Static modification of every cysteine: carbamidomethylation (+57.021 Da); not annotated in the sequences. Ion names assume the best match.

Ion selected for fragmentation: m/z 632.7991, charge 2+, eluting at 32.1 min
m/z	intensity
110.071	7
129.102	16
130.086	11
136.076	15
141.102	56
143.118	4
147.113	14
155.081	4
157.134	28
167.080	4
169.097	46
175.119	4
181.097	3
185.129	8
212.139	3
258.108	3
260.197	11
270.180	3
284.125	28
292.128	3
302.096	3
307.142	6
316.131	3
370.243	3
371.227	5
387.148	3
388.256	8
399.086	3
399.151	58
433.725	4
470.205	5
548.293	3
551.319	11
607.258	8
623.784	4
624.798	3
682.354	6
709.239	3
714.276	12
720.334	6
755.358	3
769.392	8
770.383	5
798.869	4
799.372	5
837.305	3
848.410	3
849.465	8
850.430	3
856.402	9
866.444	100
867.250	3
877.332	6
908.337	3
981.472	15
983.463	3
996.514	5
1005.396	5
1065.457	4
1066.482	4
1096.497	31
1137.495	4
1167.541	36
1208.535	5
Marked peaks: y1 +K 147.113; y2 +L 260.197; y3 +Q 388.256; y4 +Y 551.319; y5 +M 682.354; y6 +S 769.392; y7 +P 866.444; y7(2+) 433.725; y8 +D 981.472; y9 +D 1096.497; y10 +A 1167.541; b2 +PA 169.097; b3 +D 284.125; b4 +D 399.151; b7 +PSM 714.276; b8 +Y 877.332; b9 +Q 1005.396; y1-H2O 129.102; y1-NH3 130.086; y3-H2O 370.243; y3-NH3 371.227; a2 141.102; internal-YQ 292.128; internal-ADD 302.096; internal-PSM 316.131; internal-PSMYQ 607.258; internal-PSMYQL 720.334; Y immonium 136.076
Leading candidate: PADDPSMYQLK
P(correct): 0.99
Could also be: none close
PTMs: none; Elemental formula: C55H85N13O19S; Calculated monoisotopic mass: 1263.5805 Da; Bond coverage: 10 of 10; Organism: Mus musculus; Stretches of unproven order: none

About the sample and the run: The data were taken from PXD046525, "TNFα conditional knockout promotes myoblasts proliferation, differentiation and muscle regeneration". Sample source (organism): Mus musculus. Nuclear/cytoplasmic protein kit extraction, sonication, acetone precipitation, trypsin digestion, DTT/IAA; nanoLC (EASY-nLC 1200, 25 cm C18, 90 min gradient) on Orbitrap Exploris 480 with FAIMS (-45/-65 V), DDA top-25 HCD. Conditions of this sample: material: primary myoblasts; genotype: floxed control (Tnf flox); time: 2 days differentiation; extract: nuclear protein fraction. Proteolysis was carried out with trypsin. The instrument in this experiment was Orbitrap Exploris 480; ions were fragmented by HCD.